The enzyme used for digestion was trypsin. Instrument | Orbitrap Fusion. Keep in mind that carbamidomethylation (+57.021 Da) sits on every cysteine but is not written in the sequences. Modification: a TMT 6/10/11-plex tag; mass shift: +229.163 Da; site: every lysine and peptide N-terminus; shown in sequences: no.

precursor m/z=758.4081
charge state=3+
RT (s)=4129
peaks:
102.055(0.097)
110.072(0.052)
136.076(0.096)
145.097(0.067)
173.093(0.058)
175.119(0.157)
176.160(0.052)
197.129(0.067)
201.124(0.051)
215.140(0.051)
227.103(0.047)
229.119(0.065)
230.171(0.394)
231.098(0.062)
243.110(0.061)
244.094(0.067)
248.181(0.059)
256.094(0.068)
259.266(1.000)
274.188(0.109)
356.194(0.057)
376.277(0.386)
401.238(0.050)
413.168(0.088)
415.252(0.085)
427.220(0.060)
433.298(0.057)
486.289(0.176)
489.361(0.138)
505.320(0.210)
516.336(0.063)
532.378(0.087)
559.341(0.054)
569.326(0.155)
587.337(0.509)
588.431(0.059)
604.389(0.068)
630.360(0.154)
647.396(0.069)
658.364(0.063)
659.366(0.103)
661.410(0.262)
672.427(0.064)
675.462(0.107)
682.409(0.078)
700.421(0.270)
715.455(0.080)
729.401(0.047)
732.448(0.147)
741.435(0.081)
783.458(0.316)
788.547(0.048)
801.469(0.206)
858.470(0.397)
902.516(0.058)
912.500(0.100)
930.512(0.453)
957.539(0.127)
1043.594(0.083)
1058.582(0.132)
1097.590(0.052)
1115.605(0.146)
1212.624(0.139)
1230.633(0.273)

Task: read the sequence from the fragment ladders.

The neutral mass of the precursor (m/z 758.4081, 3+) is 2272.202 Da.

y ladder as read from the C-terminus, with water plus a proton (19.018) as the base:
y1 175.119: +156.101 = R
y2 274.188: +99.069 = V
y? 630.360: +356.172 = a gap (residues unknown)
y? 858.470: +228.110 = perhaps D + L/I, or E + V, or M + P (order unknown)
y? 957.539: +99.069 = V
y? 1058.582: +101.043 = T
y? 1115.605: +57.023 = G
y? 1230.633: +115.028 = D
Remainder from the last y ion to MH+: 1042.58 = a gap (residues unknown)

In the b series, reading runs from the N-terminus and begins at a proton (1.007):
b2 415.252: +414.245 = perhaps A + N, or G + Q, after taking off the terminal +229.16 (order unknown)
b3 486.289: +71.037 = A
b4 587.337: +101.048 = T
b5 700.421: +113.084 = L/I
b6 801.469: +101.048 = T
b7 930.512: +129.043 = E
b8 1043.594: +113.082 = L/I

Together the steps give [414.245 Da]ATLTELDGTV[228.110 Da][356.172 Da]VR, with each open stretch written as its mass. L = Leu or Ile.

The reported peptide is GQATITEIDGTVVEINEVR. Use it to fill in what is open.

The gap of 414.245 is [+229.1629]-GQ, calculated 414.243.
The gap of 228.110 is VE, calculated 228.111.
The gap of 356.172 is INE, calculated 356.170.
Its calculated mass is 2272.211 Da, and the precursor gives 2272.202.

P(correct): 99%
Fragment assignments:
- y1 +R, 175.119
- y2 +V, 274.188
- y5 +INE, 630.360
- y7 +VE, 858.470
- y8 +V, 957.539
- y9 +T, 1058.582
- y10 +G, 1115.605
- y11 +D, 1230.633
- b2 +GQ, 415.252
- b3 +A, 486.289
- b4 +T, 587.337
- b5 +I, 700.421
- b6 +T, 801.469
- b7 +E, 930.512
- b8 +I, 1043.594
- y10-H2O, 1097.590
- y11-H2O, 1212.624
- b4-H2O, 569.326
- b5-H2O, 682.409
- b6-H2O, 783.458
- b7-H2O, 912.500
- a4, 559.341
- a5, 672.427
- a7, 902.516
- internal AT-CO, 145.097
- internal AT, 173.093
- internal TI-H2O, 197.129
- internal TV, 201.124
- internal TI, 215.140
- internal ID, 229.119
- internal TE, 231.098
- internal NE, 244.094
- imm(E), 102.055
- tag ion, 230.171